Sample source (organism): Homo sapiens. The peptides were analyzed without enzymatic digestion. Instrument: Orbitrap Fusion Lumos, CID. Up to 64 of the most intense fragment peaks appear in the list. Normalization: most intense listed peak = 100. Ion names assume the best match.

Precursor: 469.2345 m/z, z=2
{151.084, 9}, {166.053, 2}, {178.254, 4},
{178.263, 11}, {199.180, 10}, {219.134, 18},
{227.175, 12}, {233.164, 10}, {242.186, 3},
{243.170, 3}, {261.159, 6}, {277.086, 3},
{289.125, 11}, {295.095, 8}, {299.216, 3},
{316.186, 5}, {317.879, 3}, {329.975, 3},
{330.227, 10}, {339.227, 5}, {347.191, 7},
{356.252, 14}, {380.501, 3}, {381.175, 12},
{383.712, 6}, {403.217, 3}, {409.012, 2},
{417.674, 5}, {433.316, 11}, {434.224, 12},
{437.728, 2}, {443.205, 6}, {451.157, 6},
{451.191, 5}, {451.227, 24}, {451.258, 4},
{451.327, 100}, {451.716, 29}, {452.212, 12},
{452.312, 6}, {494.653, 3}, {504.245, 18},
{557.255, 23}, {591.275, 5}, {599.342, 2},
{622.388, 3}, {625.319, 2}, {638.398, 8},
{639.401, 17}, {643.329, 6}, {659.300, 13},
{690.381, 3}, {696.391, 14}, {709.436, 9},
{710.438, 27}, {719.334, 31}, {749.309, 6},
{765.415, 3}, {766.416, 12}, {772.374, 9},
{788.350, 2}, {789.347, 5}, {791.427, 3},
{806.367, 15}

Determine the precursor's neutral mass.
In daltons, 936.454, from (m/z − 1.00728) × 2.

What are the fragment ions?
219.134 = y2; 233.164 = a2; 261.159 = b2; 347.191 = y3; 434.224 = y4; 504.245 = b4; 591.275 = b5; 659.300 = y6-H2O; 719.334 = b6; 788.350 = b7-H2O; 789.347 = b7-NH3; 806.367 = b7

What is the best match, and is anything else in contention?
FIDQSQSL
Posterior probability: 0.98

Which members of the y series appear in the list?
y2, y3 and y4.

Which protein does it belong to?
Ribonucleoside-diphosphate reductase large subunit (RRM1, P23921), residues 701 to 708.

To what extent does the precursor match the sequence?
The calculated m/z equals 469.2349; accordingly, the error equals -0.9 ppm.